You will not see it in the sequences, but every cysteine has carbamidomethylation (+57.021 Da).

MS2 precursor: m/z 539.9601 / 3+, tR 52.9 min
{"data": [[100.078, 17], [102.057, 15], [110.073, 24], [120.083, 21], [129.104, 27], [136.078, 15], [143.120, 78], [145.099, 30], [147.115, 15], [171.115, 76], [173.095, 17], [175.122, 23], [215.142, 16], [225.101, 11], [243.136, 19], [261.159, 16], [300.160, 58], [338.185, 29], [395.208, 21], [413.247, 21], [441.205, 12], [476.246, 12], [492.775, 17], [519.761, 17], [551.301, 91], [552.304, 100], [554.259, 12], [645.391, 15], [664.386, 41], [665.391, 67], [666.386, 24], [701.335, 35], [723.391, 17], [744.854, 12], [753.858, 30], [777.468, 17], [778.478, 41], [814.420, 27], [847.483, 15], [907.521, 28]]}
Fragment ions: 110.073 = Imm-H, 129.104 = y1-H2O, 136.078 = Imm-Y, 145.099 = a2, 147.115 = y1, 173.095 = b2, 261.159 = y2, 492.775 = y9++, 723.391 = y13++, 847.483 = y8
Ranked matches:
1) ATNYALHAMLSLANK: 0.90
Modifications: none | Chemical formula: C71H116N20O21S | Monoisotopic mass: 1616.8345 Da | Mass error: +14.8 ppm | Bond coverage: 5 of 14 | Residues whose order the peaks leave open: A1-T2, N3-L6, A8-A13
Probably mixed in: GLELIGVGYR (2+), giving 171.115 = b2, 175.122 = y1, 300.160 = b3, 338.185 = y2, 395.208 = y3, 413.247 = b4, 551.301 = y5, 664.386 = y6, 777.468 = y7

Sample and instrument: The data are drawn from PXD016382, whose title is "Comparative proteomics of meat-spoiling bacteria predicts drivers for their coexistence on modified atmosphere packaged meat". Sample details: material: bacterial cells; medium: meat simulation medium; time: exponential growth phase. Cleavage enzyme: trypsin. How were the spectra acquired? On Q Exactive HF-X, using HCD.